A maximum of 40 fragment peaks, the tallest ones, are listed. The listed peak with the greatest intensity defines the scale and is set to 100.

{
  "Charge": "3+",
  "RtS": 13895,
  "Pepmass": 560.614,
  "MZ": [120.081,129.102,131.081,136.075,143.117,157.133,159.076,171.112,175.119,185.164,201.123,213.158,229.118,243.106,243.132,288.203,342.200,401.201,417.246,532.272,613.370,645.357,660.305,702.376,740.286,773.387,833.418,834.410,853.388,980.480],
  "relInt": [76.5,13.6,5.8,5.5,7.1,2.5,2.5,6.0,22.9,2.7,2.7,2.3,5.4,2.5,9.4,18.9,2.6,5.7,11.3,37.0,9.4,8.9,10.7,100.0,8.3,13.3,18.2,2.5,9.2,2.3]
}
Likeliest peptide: SALEVAEFMGLDELR, very strong, 99%
Chemical formula: C73H118N18O25S
Explained intensity: 81%
Backbone bonds with an ion: 10 of 14
Protein match: Probable nicotinate-nucleotide adenylyltransferase (nadD, Q88DL5)
Protein's organism: Pseudomonas putida
Neutral mass: 1678.820 Da
Residues whose order the peaks leave open: S1-A2, L3-E4, V5-E7
Labelled peaks:
m/z 120.081: imm F
m/z 131.081: a2
m/z 143.117: internal VA-CO
m/z 159.076: b2
m/z 171.112: internal VA
m/z 175.119: y1
m/z 201.123: internal EV-CO
m/z 229.118: internal EV
m/z 243.132: internal LE
m/z 288.203: y2
m/z 342.200: internal LEV
m/z 401.201: b4
m/z 417.246: y3
m/z 532.272: y4
m/z 645.357: y5
m/z 702.376: y6
m/z 833.418: y7
m/z 980.480: y8

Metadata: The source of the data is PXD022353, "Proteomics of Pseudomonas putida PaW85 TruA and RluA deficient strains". Organism: Pseudomonas putida KT2440. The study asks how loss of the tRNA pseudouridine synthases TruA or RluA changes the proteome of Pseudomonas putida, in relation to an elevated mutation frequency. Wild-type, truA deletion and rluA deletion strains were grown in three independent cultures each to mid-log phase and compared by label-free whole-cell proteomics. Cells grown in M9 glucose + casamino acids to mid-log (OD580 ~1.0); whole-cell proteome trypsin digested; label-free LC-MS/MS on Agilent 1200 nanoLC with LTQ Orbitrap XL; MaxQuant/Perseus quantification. Recorded for this sample: strain: PaW85 (KT2440 isogenic); material: whole cells; genotype: wild type; medium: M9 glucose + casamino acids; time: mid-log phase. Protein cleavage by trypsin. MS instrument: LTQ Orbitrap XL.